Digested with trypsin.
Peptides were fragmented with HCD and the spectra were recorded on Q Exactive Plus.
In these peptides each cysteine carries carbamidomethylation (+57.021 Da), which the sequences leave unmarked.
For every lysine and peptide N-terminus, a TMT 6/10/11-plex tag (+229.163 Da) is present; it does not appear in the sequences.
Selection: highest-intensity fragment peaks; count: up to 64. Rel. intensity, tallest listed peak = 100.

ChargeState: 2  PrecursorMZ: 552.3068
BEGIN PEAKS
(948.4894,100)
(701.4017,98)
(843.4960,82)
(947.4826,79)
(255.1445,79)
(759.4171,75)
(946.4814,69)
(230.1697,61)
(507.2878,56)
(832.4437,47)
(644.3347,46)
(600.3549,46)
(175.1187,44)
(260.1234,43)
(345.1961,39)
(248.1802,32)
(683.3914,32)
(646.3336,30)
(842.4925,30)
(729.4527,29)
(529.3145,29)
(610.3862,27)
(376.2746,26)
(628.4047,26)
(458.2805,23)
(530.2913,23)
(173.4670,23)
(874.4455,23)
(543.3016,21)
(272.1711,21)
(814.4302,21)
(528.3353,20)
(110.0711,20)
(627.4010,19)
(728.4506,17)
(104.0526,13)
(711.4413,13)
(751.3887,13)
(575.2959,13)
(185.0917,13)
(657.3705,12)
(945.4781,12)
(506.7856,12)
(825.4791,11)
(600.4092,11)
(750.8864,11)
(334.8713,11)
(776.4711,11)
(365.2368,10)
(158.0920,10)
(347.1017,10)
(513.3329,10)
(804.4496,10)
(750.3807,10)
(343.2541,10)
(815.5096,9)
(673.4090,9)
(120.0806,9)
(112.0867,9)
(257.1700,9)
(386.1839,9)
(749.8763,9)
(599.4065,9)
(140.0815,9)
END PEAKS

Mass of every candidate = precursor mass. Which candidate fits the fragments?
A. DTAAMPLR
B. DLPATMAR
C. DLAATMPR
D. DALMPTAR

C, i.e. DLAATMPR. The number of matched b and y ions is 3 for A, 5 for B, 11 for C and 5 for D.

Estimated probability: 99%
Peak labels: y1 at 175.1187; y2 at 272.1711; y5 at 575.2959; y6 at 646.3336; y7 at 759.4171; b1 at 345.1961; b2 at 458.2805; b3 at 529.3145; b4 at 600.3549; b5 at 701.4017; b6 at 832.4437; y1-NH3 at 158.0920; y2-NH3 at 255.1445; y3-NH3 at 386.1839; b5-H2O at 683.3914; b6-H2O at 814.4302; a5 at 673.4090; a6 at 804.4496; parent-H2O++ at 543.3016; imm M at 104.0526; imm R-NH3 at 112.0867; tag ion at 230.1697